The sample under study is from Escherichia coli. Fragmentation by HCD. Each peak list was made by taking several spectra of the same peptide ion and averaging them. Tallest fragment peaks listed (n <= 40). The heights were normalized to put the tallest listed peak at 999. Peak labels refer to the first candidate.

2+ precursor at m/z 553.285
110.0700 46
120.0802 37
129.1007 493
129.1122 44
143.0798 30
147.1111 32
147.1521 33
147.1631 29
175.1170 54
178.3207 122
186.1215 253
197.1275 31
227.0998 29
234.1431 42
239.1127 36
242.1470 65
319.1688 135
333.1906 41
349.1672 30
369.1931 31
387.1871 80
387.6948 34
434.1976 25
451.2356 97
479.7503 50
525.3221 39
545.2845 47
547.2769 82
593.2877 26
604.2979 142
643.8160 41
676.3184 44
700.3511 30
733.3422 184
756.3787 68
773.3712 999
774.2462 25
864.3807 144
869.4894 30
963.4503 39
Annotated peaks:
* 120.0802 = imm. F
* 129.1122 = imm. R
* 175.1170 = y1
* 186.1215 = int(GK)
* 227.0998 = int(PE)
* 319.1688 = y3
* 333.1906 = b3
* 387.1871 = y7++
* 387.6948 = y7++ M+1
* 434.1976 = y4
* 451.2356 = y8++
* 479.7503 = y9++
* 547.2769 = y5
* 676.3184 = y6
* 773.3712 = y7
Interpretation: FGKPEIDGSR
Estimated confidence: 99%
Alternatives: -
Backbone bonds with an ion: 8 of 9
Protein: Formate-dependent phosphoribosylglycinamide formyltransferase (purT, P33221)
Organism: Escherichia coli